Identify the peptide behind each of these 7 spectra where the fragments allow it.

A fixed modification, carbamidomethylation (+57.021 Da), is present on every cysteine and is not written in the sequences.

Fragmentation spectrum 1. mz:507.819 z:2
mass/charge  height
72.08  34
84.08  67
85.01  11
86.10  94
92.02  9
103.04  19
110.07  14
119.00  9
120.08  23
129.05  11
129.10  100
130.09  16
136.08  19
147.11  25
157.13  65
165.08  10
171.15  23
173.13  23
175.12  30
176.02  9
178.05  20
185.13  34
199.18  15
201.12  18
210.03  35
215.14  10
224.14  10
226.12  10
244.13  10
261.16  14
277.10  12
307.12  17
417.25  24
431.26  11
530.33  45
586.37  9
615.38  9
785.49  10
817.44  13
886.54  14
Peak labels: 84.08 imm K-NH3, 86.10 imm L/I, 129.10 y1-H2O, 130.09 y1-NH3, 147.11 y1, 244.13 y2-NH3, 261.16 y2, 431.26 y4, 615.38 y6, 785.49 y8, 886.54 y9
Possible peptides:
1) KTGIAIGLNK (confidence 95%)
Mods: none
Molecular formula: C45H83N13O13
Cleavage: one end was not made by the enzyme
Stretches of unproven order: G3-I4, A5-I6, G7-L8

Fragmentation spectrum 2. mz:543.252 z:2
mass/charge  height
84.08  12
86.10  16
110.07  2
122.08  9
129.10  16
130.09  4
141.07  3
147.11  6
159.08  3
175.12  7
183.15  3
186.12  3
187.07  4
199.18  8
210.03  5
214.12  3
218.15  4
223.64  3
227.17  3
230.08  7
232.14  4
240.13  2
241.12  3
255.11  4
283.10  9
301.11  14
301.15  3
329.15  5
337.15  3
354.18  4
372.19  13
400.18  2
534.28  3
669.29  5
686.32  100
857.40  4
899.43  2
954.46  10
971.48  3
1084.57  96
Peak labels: 159.08 a2, 175.12 y1, 187.07 b2, 214.12 int GGV, 230.08 int DGG, 232.14 y2, 283.10 b4-H2O, 301.11 b4, 329.15 int DGGV, 372.19 a5, 400.18 b5, 669.29 y6-NH3, 686.32 y6, 899.43 y9
Possible peptides:
1) ADGGVPNNEGR (confidence 99%)
Mods: none
Molecular formula: C42H68N16O18
Cleavage: one end was not made by the enzyme
Stretches of unproven order: A1-D2, P6-E9

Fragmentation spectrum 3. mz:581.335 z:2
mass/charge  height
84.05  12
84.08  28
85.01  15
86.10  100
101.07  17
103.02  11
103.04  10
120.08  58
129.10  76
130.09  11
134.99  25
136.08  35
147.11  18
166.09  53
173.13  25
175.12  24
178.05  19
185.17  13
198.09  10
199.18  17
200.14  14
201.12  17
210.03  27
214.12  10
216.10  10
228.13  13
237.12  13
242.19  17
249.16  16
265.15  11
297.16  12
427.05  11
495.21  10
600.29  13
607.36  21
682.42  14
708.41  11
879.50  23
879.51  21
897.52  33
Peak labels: 84.05 imm Q-NH3, 84.08 imm K-NH3, 86.10 imm L/I, 101.07 imm Q, 120.08 imm F, 166.09 y1, 242.19 b2, 265.15 y2, 682.42 b6, 879.51 b8-H2O, 897.52 b8
Possible peptides:
1) LKQVNVNTVF (confidence 75%)

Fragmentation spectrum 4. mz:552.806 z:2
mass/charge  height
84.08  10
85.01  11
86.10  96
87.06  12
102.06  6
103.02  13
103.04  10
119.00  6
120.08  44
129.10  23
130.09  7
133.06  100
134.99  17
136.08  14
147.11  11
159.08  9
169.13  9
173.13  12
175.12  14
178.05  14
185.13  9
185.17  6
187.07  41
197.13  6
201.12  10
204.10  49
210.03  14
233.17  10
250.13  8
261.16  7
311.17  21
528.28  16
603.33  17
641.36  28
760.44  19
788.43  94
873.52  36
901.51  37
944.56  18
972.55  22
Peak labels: 86.10 imm L/I, 87.06 imm N, 102.06 imm E, 120.08 imm F, 133.06 y1, 185.13 int IA, 187.07 y2-NH3, 204.10 y2, 233.17 int IF-CO, 261.16 int IF, 528.28 b4, 641.36 b5, 760.44 a6, 788.43 b6, 873.52 a7, 901.51 b7, 944.56 a8, 972.55 b8
Possible peptides:
1) LREEIFIAN (confidence 99%)
Mods: none
Molecular formula: C50H81N13O15
Cleavage: one end was not made by the enzyme
Stretches of unproven order: L1-E4

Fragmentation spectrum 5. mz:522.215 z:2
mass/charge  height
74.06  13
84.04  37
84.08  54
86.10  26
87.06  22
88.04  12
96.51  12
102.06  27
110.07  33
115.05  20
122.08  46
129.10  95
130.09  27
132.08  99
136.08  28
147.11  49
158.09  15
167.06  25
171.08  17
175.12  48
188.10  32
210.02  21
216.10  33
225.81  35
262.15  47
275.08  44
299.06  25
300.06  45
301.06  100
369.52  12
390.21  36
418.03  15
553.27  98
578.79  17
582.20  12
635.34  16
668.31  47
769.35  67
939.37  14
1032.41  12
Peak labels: 74.06 imm T, 84.04 imm Q-NH3, 87.06 a1, 88.04 imm D, 136.08 imm Y, 158.09 y1-NH3, 175.12 y1, 262.15 y2, 275.08 b2, 390.21 y3, 553.27 y4, 668.31 y5, 769.35 y6
Possible peptides:
1) NCTDYQSR (confidence 99%)
Mods: only the fixed ones
Molecular formula: C40H62N14O17S
Cleavage: one end was not made by the enzyme
Stretches of unproven order: N1-C2

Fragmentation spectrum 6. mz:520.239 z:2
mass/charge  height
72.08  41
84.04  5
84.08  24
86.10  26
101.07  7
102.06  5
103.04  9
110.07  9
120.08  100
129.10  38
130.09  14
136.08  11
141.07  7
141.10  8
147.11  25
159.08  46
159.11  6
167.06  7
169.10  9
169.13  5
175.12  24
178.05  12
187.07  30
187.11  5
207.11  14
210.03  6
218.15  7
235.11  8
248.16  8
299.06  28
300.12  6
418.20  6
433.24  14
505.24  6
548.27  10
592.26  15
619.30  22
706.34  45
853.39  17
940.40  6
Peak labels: 84.08 imm K-NH3, 120.08 imm F, 129.10 y1-H2O, 130.09 y1-NH3, 147.11 y1, 159.08 a2, 187.07 b2, 207.11 int FS-CO, 235.11 int FS, 248.16 y2, 418.20 y8-H2O++, 433.24 y4, 548.27 y5, 619.30 y6, 706.34 y7
Possible peptides:
1) DAFSADANTK (confidence 99%)
Mods: none
Molecular formula: C43H66N12O18
Cleavage: one end was not made by the enzyme
Stretches of unproven order: D1-A2, A7-N8

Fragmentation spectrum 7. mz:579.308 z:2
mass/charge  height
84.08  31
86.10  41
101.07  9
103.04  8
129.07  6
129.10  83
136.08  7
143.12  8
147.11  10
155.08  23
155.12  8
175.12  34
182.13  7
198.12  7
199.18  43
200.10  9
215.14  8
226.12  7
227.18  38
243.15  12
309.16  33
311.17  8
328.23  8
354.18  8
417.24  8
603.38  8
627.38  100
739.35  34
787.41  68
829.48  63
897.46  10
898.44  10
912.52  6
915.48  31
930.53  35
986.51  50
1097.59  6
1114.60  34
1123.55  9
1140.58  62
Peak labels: 84.08 imm K-NH3, 86.10 imm L/I, 101.07 imm Q, 175.12 y1, 226.12 b2-NH3, 243.15 b2, 354.18 b3-NH3, 417.24 y3, 627.38 y5, 787.41 y6, 897.46 y7-H2O, 898.44 y7-NH3, 915.48 y7, 986.51 y8
Possible peptides:
1) [Carbamyl]-KAQCPIIER (confidence 85%)
Mods: carbamylation on the N-terminus
Molecular formula: C48H84N16O15S
Stretches of unproven order: P5-I6, I7-E8

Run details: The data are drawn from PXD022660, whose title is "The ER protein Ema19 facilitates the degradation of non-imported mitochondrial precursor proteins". The study's record names Chlamydomonas reinhardtii and Saccharomyces cerevisiae. Proteolysis: trypsin. Instrument = Q Exactive HF. Charge deconvolution was applied to those fragments whose charge was readable.